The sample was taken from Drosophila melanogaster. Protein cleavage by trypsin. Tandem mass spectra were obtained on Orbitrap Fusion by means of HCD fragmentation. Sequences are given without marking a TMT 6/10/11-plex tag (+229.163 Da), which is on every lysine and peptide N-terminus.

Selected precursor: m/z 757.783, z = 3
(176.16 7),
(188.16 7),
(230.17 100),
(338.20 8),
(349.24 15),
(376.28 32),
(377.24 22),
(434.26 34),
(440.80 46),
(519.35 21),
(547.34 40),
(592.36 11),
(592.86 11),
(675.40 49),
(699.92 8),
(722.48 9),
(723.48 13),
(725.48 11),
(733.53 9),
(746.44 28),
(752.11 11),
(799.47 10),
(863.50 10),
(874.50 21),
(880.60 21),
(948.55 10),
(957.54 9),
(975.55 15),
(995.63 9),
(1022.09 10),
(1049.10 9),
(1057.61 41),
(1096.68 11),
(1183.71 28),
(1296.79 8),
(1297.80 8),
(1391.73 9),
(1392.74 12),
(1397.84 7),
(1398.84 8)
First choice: FGIQAQTISTDFKK - 99%
Modifications: only the fixed ones; Molecular formula: C96[13C]12H174N21[15N]3O28; Share of listed intensity explained: 79%; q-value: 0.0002; Source protein: Proteasome subunit beta type-3 (Prosbeta3, Q9XYN7); Organism: Drosophila melanogaster; Neutral mass: 2270.327 Da; Residues whose order the peaks leave open: none
Peak identities: 230.17 is tag ion | 349.24 is a1 | 376.28 is y1 | 377.24 is b1 | 434.26 is b2 | 440.80 is y3^2 | 519.35 is a3 | 547.34 is b3 | 592.36 is y6^2 | 592.86 is y6^2 M+1 | 675.40 is b4 | 733.53 is y2 | 746.44 is b5 | 752.11 is p-17^3 | 874.50 is b6 | 880.60 is y3 | 957.54 is b7-18 | 975.55 is b7 | 995.63 is y4 | 1096.68 is y5 | 1183.71 is y6 | 1296.79 is y7 | 1297.80 is y7 M+1 | 1391.73 is b11 | 1392.74 is b11 M+1 | 1397.84 is y8 | 1398.84 is y8 M+1